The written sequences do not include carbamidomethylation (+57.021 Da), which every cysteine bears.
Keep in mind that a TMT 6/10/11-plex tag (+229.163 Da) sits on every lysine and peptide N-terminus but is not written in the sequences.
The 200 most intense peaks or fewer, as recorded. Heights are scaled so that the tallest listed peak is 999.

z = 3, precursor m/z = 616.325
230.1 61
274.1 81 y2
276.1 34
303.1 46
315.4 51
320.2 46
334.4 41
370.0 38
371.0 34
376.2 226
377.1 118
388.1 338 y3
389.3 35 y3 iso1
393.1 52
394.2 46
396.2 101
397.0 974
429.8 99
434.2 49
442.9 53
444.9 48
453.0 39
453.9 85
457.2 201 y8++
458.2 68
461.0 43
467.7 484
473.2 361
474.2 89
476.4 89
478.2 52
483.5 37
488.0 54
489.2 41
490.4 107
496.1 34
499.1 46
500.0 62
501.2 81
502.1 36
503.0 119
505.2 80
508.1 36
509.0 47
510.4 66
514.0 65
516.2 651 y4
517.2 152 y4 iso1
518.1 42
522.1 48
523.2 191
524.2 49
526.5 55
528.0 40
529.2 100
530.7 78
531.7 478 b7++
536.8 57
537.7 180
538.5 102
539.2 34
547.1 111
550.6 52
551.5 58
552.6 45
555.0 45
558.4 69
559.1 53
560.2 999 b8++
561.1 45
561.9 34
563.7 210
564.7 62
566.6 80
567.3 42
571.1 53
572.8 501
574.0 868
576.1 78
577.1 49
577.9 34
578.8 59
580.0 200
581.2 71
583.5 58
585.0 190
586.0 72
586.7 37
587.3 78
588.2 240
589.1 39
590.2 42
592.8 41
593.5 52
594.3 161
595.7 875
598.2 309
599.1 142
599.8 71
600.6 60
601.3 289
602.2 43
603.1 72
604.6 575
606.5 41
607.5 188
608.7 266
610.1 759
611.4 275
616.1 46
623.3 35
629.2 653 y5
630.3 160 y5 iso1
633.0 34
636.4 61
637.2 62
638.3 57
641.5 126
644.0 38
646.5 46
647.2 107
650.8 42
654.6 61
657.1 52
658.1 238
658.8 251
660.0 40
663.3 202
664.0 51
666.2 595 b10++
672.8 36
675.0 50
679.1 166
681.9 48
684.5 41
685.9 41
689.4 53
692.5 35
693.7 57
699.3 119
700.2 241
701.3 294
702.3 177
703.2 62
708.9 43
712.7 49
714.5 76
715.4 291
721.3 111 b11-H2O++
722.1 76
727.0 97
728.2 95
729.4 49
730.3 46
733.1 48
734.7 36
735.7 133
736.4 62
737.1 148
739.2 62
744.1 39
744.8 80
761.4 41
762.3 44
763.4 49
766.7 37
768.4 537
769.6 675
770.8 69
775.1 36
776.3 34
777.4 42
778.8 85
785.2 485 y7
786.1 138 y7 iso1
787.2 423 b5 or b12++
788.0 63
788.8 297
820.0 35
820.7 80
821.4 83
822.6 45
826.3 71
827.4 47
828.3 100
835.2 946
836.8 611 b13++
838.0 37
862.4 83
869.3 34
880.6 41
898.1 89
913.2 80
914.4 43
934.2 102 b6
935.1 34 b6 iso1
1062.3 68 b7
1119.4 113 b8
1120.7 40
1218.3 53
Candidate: DVNDNFQGVLQNVR
Confidence in the match: 99%
PTMs: only the fixed ones; Monoisotopic mass: 1845.9536 Da; Share of listed intensity explained: 23%; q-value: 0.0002; Protein: Thrombospondin-1 (Thbs1, P35441); Location: 203-216

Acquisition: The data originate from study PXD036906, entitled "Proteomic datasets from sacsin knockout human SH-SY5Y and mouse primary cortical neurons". Organism: Mus musculus. The proteins had been digested by trypsin. MS/MS fragmentation: CID. Fragments were measured at unit resolution, so match them within 0.5 m/z.